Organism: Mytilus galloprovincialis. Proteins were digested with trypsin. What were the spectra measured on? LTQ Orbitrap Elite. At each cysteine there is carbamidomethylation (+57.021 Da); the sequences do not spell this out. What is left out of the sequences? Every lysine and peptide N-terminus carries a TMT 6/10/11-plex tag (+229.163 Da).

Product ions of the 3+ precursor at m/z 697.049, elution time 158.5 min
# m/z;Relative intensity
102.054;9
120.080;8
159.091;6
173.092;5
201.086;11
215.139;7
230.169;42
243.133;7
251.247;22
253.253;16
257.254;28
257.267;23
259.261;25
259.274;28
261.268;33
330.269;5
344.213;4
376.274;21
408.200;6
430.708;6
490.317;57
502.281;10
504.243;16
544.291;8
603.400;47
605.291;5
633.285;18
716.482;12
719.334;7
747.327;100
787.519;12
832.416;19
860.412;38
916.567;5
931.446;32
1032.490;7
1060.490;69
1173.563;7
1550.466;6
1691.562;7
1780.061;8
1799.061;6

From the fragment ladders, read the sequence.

Precursor m/z 697.049, charge 3+, neutral mass 2088.125 Da.

y series (read from the C-terminus; start 19.018, water plus a proton):
y1 376.274: +357.256 = K(+229.16)
y2 490.317: +114.043 = N
y3 603.400: +113.083 = L/I
y4 716.482: +113.082 = L/I
y5 787.519: +71.037 = A
y6 916.567: +129.048 = E
Whole peptide (MH+) minus the last y ion: 1172.57 = a stretch that the mass alone does not identify

In the b series, reading runs from the N-terminus and begins at a proton (1.007):
b1 344.213: +343.206 = N with the terminal +229.16
b2 504.243: +160.030 = C(+57.02)
b3 633.285: +129.042 = E
b4 747.327: +114.042 = N
b5 860.412: +113.085 = L/I
b6 931.446: +71.034 = A
b7 1060.490: +129.044 = E
b8 1173.563: +113.073 = L/I

The matched peptide reads NCENIAEIEAIINK and has a calculated mass of 2088.129 Da. The masses do not tell L from I, so that choice is not read from the ladders.

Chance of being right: 99%
Peak annotations: 102.054 [E immonium]; 173.092 [internal-AE-CO]; 201.086 [internal-AE]; 215.139 [internal-EI-CO]; 230.169 [cleaved tag]; 243.133 [internal-EI]; 344.213 [b1]; 376.274 [y1]; 490.317 [y2]; 504.243 [b2]; 603.400 [y3]; 605.291 [a3]; 633.285 [b3]; 716.482 [y4]; 719.334 [a4]; 747.327 [b4]; 787.519 [y5]; 832.416 [a5]; 860.412 [b5]; 916.567 [y6]; 931.446 [b6]; 1032.490 [a7]; 1060.490 [b7]; 1173.563 [b8]